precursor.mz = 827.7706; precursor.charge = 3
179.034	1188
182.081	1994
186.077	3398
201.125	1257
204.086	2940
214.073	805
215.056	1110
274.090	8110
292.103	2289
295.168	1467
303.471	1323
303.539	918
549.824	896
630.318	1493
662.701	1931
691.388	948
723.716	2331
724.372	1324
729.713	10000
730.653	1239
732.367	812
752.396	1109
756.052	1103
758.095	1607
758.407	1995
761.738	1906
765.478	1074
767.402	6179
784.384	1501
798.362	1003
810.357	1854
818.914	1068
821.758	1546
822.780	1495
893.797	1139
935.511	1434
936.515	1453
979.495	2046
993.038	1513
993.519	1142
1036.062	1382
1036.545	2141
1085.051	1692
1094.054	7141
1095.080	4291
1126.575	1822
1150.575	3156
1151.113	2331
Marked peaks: 182.081 (y1) | 295.168 (y2) | 784.384 (y14^2) | 1126.575 (y20^2) | 549.824 (b10^2) | 935.511 (b17^2) | 993.038 (b18^2) | 1036.545 (b19^2) | 1094.054 (b20^2) | 1085.051 (b20-18^2) | 821.758 (p-18^3)
Hits: {"TKGQTKRNLAKGKEESLDSDLY": "90%"}
Molecular formula: C105H177N31O38
Bond coverage: 8 of 21
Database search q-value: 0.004
Precursor neutral mass: 2480.290 Da
Residues the ladder does not order: T1-K2, G3-N8, L9-A10, K11-L17

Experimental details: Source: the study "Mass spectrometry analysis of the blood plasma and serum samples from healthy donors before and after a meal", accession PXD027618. Derived from Homo sapiens. Recorded for this sample: material: blood serum; clinical group: healthy; extract: endogenous peptides (below 10 kDa ultrafiltrate, C18 desalted). Peptides analyzed as is, no protease digest. Spectrometer: Q Exactive HF.